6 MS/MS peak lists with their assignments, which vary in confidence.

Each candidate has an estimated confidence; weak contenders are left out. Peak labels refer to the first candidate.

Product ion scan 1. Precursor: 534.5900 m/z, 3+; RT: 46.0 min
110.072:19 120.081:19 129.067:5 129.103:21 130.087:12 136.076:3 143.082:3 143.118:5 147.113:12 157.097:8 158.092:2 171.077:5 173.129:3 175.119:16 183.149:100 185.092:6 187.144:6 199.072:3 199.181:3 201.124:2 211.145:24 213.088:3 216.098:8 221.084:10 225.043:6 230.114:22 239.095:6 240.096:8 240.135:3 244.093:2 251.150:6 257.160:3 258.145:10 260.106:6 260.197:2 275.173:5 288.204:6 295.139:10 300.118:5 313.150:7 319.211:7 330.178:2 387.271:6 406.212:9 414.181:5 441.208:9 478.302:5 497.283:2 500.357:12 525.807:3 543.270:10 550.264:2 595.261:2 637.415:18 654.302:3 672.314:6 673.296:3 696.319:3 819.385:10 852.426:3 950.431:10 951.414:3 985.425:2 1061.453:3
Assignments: 147.113 = y(1) +K; 275.173 = y(2) +Q; 406.212 = y(3) +M; 543.270 = y(4) +H; 672.314 = y(5) +E; 819.385 = y(6) +F; 950.431 = y(7) +M; 696.319 = y(11) 2+; 211.145 = b(2) +PL; 129.103 = y(1)-H2O; 130.087 = y(1)-NH3; 257.160 = y(2)-H2O; 258.145 = y(2)-NH3; 654.302 = y(5)-H2O; 1061.453 = y(8)-NH3; 595.261 = y(9)-H2O 2+; 183.149 = a(2); 157.097 = internal PS-CO; 185.092 = internal PS; 260.106 = internal QM; 414.181 = internal FEH; 110.072 = imm(H); 120.081 = imm(F)
Ranked matches: {"PLPSQ[+0.9840]QMFEHMQK": "35%", "PLPSQQ[+0.9840]MFEHMQK": "35%", "PLPSQQMFEHMQK picked at isotope +1": "25%"}

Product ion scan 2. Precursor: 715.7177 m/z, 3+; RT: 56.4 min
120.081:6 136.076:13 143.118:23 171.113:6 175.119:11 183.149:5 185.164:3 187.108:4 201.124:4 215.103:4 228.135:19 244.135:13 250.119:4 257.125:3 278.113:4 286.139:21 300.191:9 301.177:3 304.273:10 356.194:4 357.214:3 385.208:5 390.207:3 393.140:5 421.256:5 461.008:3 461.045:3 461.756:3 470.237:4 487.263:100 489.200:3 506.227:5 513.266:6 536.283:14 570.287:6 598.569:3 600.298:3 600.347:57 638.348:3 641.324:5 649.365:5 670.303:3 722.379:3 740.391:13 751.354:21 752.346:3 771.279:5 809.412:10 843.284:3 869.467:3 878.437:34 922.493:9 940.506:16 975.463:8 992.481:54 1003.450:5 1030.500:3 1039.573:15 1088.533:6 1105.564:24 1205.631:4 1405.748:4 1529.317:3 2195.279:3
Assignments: 175.119 = y(1) +R; 390.207 = y(3) +TN; 487.263 = y(4) +P; 244.135 = y(4) 2+; 600.347 = y(5) +L; 878.437 = y(7) +YD; 992.481 = y(8) +N; 1105.564 = y(9) +I; 171.113 = b(2) +GI; 286.139 = b(3) +D; 385.208 = b(4) +V; 513.266 = b(5) +Q; 641.324 = b(6) +Q; 740.391 = b(7) +V; 940.506 = b(9) +SL; 1039.573 = b(10) +V; 470.237 = y(4)-NH3; 1088.533 = y(9)-NH3; 722.379 = b(7)-H2O; 809.412 = b(8)-H2O; 922.493 = b(9)-H2O; 143.118 = a(2); 357.214 = a(4); 187.108 = internal VS; 201.124 = internal SL; 215.103 = internal DV; 228.135 = internal VQ; 250.119 = internal NY-CO; 257.125 = internal QQ; 278.113 = internal NY; 300.191 = internal VSL; 356.194 = internal VQQ; 393.140 = internal NYD; 506.227 = internal INYD; 136.076 = imm(Y)
Ranked matches: {"GIDVQQVSLVINYDLPTNR picked at isotope +1": "90%"}
Mods: none; Calculated mass: 2143.1273 Da; Explained intensity: 78%

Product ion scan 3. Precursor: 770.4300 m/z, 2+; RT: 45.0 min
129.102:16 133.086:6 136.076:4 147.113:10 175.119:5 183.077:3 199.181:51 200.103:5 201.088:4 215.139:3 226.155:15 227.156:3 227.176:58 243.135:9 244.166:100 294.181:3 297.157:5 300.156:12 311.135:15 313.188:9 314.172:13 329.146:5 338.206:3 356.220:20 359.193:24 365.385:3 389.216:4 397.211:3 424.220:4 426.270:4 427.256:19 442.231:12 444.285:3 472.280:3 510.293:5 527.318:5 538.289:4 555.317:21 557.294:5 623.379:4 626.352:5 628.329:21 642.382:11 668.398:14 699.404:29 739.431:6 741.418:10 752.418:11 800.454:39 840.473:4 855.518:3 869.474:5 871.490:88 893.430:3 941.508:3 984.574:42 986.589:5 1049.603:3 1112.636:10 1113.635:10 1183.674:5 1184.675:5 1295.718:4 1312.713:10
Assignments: 147.113 = y(1) +K; 244.166 = y(2) +P; 359.193 = y(3) +D; 472.280 = y(4) +I; 642.382 = y(6) +GI; 699.404 = y(7) +G; 800.454 = y(8) +T; 871.490 = y(9) +A; 984.574 = y(10) +I; 1112.636 = y(11) +Q; 1183.674 = y(12) +A; 1312.713 = y(13) +E; 227.176 = b(2) +LL; 356.220 = b(3) +E; 427.256 = b(4) +A; 555.317 = b(5) +Q; 668.398 = b(6) +I; 739.431 = b(7) +A; 1295.718 = b(13); 129.102 = y(1)-H2O; 226.155 = y(2)-H2O; 338.206 = b(3)-H2O; 538.289 = b(5)-NH3; 1049.603 = b(11)-H2O; 199.181 = a(2); 527.318 = a(5); 183.077 = internal EA-H2O; 200.103 = internal AQ; 201.088 = internal EA; 215.139 = internal LE-CO; 243.135 = internal LE; 311.135 = internal EAQ-H2O; 313.188 = internal AQI; 314.172 = internal LEA; 329.146 = internal EAQ; 442.231 = internal LEAQ; 1113.635 = y(11) 13C; 1184.675 = y(12) 13C
Ranked matches: {"LLEAQIATGGIIDPK picked at isotope +1": "90%"}
Mods: none; Calculated mass: 1537.8716 Da; Explained intensity: 83%

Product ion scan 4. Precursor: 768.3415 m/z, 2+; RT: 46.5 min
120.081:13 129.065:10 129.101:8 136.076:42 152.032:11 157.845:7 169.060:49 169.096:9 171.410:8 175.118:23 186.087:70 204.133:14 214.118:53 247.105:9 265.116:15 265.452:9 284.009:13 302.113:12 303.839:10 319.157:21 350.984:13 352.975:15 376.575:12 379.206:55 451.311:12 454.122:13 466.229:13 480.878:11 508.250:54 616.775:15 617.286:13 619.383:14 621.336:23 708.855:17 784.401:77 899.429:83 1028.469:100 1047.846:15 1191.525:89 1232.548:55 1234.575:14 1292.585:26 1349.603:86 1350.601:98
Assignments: 175.118 = y(1) +R; 379.206 = y(3) +GF; 508.250 = y(4) +E; 621.336 = y(5) +L; 784.401 = y(6) +Y; 899.429 = y(7) +D; 1028.469 = y(8) +E; 1191.525 = y(9) +Y; 1292.585 = y(10) +T; 1349.603 = y(11) +G; 186.087 = b(2) +GQ; 169.060 = b(2)-NH3; 265.116 = internal TY; 120.081 = imm(F); 136.076 = imm(Y); 1350.601 = y(11) 13C
Ranked matches: {"GQGTYEDYLEGFR picked at isotope +1": "90%"}
Mods: none; Calculated mass: 1533.6736 Da; Explained intensity: 68%

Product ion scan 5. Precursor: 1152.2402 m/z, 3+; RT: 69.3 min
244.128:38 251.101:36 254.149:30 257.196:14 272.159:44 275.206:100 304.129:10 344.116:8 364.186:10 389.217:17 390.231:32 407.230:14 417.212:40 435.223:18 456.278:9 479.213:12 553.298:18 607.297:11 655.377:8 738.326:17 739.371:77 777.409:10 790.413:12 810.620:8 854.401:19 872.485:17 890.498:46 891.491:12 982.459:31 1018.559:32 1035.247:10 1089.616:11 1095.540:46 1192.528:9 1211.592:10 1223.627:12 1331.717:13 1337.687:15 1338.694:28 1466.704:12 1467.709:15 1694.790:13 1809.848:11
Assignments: 275.206 = y(2) +KK; 390.231 = y(3) +D; 553.298 = y(4) +Y; 739.371 = y(5) +W; 854.401 = y(6) +D; 982.459 = y(7) +Q; 1095.540 = y(8) +I; 1223.627 = y(9) +K; 1337.687 = y(10) +N; 1466.704 = y(11) +E; 790.413 = y(12) 2+ +L; 272.159 = b(3) +LAS; 435.223 = b(4) +Y; 890.498 = b(8); 1018.559 = b(9) +Q; 1331.717 = b(12) +ALE; 257.196 = y(2)-H2O; 254.149 = b(3)-H2O; 417.212 = b(4)-H2O; 872.485 = b(8)-H2O; 407.230 = a(4); 244.128 = internal DK; 251.101 = internal SY; 364.186 = internal SYL; 456.278 = internal LDKV; 479.213 = internal SYLD; 1338.694 = y(10) 13C; 1467.709 = y(11) 13C
Ranked matches: {"LASYLDKVQALEEANNDLENKIQDWYDKK picked at isotope +1": "85%"}
Mods: none; Calculated mass: 3452.7100 Da; Explained intensity: 83%

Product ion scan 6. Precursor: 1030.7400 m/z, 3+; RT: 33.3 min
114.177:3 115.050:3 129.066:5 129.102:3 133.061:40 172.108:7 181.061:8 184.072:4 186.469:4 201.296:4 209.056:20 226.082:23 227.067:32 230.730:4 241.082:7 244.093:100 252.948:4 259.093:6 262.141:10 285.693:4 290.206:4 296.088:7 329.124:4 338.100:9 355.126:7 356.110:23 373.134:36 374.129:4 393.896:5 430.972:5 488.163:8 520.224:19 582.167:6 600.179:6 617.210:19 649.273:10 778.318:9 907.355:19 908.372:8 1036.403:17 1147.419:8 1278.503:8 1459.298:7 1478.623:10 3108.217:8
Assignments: 262.141 = y(2) +DK; 520.224 = y(4) +EE; 649.273 = y(5) +E; 778.318 = y(6) +E; 907.355 = y(7) +E; 1036.403 = y(8) +E; 1278.503 = y(10) +NQ; 1478.623 = y(12) +SL; 244.093 = b(2) +DQ; 373.134 = b(3) +E; 488.163 = b(4) +D; 617.210 = b(5) +E; 129.102 = y(1)-H2O; 1147.419 = y(9)-NH3; 226.082 = b(2)-H2O; 227.067 = b(2)-NH3; 355.126 = b(3)-H2O; 356.110 = b(3)-NH3; 600.179 = b(5)-NH3; 241.082 = internal EE-H2O; 259.093 = internal EE
Ranked matches: {"DQEDEEDEEEGHGLSLNQEEEEEEDK": "90%"}
Mods: none; Calculated mass: 3089.1865 Da; Explained intensity: 68%

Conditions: The sample derives from Homo sapiens. Proteolysis: trypsin. Spectra were acquired by HCD fragmentation.